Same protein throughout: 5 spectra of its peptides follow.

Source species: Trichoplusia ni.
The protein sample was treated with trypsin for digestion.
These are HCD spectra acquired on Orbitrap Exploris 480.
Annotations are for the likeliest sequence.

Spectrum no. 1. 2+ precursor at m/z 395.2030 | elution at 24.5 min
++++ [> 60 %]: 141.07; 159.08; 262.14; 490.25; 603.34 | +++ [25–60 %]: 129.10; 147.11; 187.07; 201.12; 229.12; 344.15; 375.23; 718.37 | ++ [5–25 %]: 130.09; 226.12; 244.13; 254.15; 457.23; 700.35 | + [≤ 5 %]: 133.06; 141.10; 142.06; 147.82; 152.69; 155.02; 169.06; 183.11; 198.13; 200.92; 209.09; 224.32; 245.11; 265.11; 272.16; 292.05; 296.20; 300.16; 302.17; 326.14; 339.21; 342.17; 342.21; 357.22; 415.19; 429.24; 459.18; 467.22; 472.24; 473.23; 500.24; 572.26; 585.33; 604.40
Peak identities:
y1-H2O+: 129.10
y1-NH3+: 130.09
y1+: 147.11
a2+: 159.08
b2-H2O+: 169.06
b2+: 187.07
int DI-CO: 201.12
int DI: 229.12
y2-H2O+: 244.13
y2-NH3+: 245.11
y2+: 262.14
a3+: 272.16
b3+: 300.16
y5++: 302.17
int IDL: 342.21
int DID: 344.15
y3-H2O+: 357.22
y3+: 375.23
b4+: 415.19
int DIDL: 457.23
y4-H2O+: 472.24
y4-NH3+: 473.23
y4+: 490.25
y5-H2O+: 585.33
y5+: 603.34
y6-H2O+: 700.35
y6+: 718.37
Match: ADIDLDK
Reliability: confident

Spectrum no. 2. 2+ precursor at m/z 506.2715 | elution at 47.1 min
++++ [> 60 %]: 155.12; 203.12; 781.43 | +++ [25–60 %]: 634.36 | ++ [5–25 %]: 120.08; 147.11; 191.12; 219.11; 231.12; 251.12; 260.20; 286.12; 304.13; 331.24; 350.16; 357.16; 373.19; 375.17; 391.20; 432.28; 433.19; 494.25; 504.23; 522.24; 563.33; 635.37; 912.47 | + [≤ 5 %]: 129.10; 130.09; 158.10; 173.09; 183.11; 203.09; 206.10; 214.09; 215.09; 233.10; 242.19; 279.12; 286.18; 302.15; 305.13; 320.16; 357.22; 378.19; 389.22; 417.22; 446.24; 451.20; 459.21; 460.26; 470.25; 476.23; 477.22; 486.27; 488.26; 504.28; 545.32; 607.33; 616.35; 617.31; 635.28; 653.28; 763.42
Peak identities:
Imm-F: 120.08
y1-H2O+: 129.10
y1-NH3+: 130.09
y1+: 147.11
int TA: 173.09
int FA-CO: 191.12
int AM: 203.09
a2+: 203.12
int MT-H2O: 215.09
int FA: 219.11
b2+: 231.12
int MT: 233.10
y2-H2O+: 242.19
int MF-CO: 251.12
y2+: 260.20
int MF: 279.12
int AMT-H2O: 286.12
int TAI: 286.18
int AMT: 304.13
y3+: 331.24
int MFA: 350.16
int AMTA: 375.17
b3+: 378.19
int MTAI: 417.22
y4+: 432.28
int FAMT: 451.20
y5-H2O+: 545.32
y5+: 563.33
y6-H2O+: 616.35
y6+: 634.36
y7-H2O+: 763.42
y7+: 781.43
y8+: 912.47
Match: VMFAMTAIK
Reliability: confident

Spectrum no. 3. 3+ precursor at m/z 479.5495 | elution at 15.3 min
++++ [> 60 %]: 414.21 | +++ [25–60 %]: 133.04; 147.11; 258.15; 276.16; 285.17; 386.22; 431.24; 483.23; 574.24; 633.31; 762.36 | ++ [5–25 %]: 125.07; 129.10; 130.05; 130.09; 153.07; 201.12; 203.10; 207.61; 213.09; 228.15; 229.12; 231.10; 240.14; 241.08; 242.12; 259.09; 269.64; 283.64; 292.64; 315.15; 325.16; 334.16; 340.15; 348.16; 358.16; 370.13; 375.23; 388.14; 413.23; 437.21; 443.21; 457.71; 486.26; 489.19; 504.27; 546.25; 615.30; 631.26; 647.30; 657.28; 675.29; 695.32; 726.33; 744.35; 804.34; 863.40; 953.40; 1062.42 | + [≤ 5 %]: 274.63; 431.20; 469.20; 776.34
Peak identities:
y1-H2O+: 129.10
y1-NH3+: 130.09
Imm-C(cam): 133.04
y1+: 147.11
int EV-CO: 201.12
int TE-CO: 203.10
b4++: 207.61
int TE-H2O: 213.09
b2+: 228.15
int EV: 229.12
int TE: 231.10
int EE-H2O: 241.08
y2-H2O+: 258.15
int EE: 259.09
y2+: 276.16
b3+: 285.17
int EEV-H2O: 340.15
int EEV: 358.16
int EEE-H2O: 370.13
y3+: 375.23
a4+: 386.22
int EEE: 388.14
b4+: 414.21
y4-H2O+: 486.26
int TEEE: 489.19
y4+: 504.27
a5+: 546.25
b5+: 574.24
y5-H2O+: 615.30
y5+: 633.31
a6+: 647.30
b6-H2O+: 657.28
b6+: 675.29
y6-H2O+: 744.35
y6+: 762.36
a7+: 776.34
b7+: 804.34
y7+: 863.40
b9+: 1062.42
Match: RAGEC[Carbamidomethyl]TEEEVEK
Reliability: confident

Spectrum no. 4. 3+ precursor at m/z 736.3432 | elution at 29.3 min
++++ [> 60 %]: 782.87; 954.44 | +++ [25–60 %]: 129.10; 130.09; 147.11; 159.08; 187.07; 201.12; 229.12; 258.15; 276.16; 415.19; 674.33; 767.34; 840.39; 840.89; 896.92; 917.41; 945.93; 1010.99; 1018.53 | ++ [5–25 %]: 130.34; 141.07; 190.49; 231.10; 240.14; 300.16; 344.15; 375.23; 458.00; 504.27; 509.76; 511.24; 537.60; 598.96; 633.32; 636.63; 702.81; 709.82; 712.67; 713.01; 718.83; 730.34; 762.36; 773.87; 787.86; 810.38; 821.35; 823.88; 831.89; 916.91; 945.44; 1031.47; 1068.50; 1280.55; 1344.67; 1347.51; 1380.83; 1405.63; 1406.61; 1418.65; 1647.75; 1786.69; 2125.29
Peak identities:
y1-H2O+: 129.10
y1-NH3+: 130.09
y1+: 147.11
a2+: 159.08
b2+: 187.07
int DI-CO: 201.12
int DI: 229.12
int TE: 231.10
y2-H2O+: 258.15
y2+: 276.16
b3+: 300.16
int DID: 344.15
y3+: 375.23
b4+: 415.19
y4+: 504.27
y5+: 633.32
y16+++: 636.63
y17+++: 674.33
y12-H2O++: 709.82
y18+++: 712.67
y18+++ iso1: 713.01
y12++: 718.83
precursor-H2O+++: 730.34
y6+: 762.36
y13-H2O++: 773.87
y13++: 782.87
b14++: 787.86
y14++: 840.39
y14++ iso1: 840.89
y15++: 896.92
b16++: 916.91
b16++ iso1: 917.41
y16-H2O++: 945.44
y16-NH3++: 945.93
y16++: 954.44
y17++: 1010.99
y18++: 1068.50
y11+: 1280.55
Match: ADIDLDKRAGEC[Carbamidomethyl]TEEEVEK
Reliability: confident

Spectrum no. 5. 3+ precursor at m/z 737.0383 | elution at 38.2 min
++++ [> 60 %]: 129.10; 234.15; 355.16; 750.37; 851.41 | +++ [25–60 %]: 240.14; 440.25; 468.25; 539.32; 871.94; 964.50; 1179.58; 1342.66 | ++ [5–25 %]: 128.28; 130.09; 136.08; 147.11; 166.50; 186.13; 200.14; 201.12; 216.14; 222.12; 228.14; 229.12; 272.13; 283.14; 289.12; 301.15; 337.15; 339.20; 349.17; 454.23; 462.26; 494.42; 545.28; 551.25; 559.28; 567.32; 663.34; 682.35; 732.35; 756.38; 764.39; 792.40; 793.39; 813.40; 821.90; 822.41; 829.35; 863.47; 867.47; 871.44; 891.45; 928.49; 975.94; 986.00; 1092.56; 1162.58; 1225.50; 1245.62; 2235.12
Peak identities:
y1-H2O+: 129.10
y1-NH3+: 130.09
Imm-Y: 136.08
y1+: 147.11
int GK: 186.13
int NL-CO: 200.14
int DI-CO: 201.12
y2-H2O+: 216.14
b2-H2O+: 222.12
int NL: 228.14
int DI: 229.12
y2+: 234.15
b2+: 240.14
int VDG: 272.13
int SSN: 289.12
int DGK: 301.15
b3-H2O+: 337.15
y3+: 349.17
b3+: 355.16
a4+: 440.25
y4+: 462.26
b4+: 468.25
a5+: 539.32
b10++: 559.28
b5+: 567.32
y6+: 663.34
b6+: 682.35
y7-H2O+: 732.35
y7+: 750.37
y14++: 764.39
y15-NH3++: 813.40
y15++: 821.90
y15++ iso1: 822.41
y8+: 851.41
b8+: 867.47
y16++: 871.44
y16++ iso1: 871.94
y9+: 964.50
y10+: 1092.56
y11-NH3+: 1162.58
y11+: 1179.58
b11+: 1245.62
y12+: 1342.66
Match: [Gln->pyro-Glu]-QKDIVDGKYSQLTSSNLDSK
Reliability: confident

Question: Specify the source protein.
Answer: Small ribosomal subunit protein uS13 (LOC113493481, A0A2H4WW82).

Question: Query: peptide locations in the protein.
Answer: VMFAMTAIK (26-34), ADIDLDK (48-54), ADIDLDKRAGECTEEEVEK (48-66), RAGECTEEEVEK (55-66), QKDIVDGKYSQLTSSNLDSK (87-106).

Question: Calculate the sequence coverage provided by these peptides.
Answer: 48 of 152 residues (32%).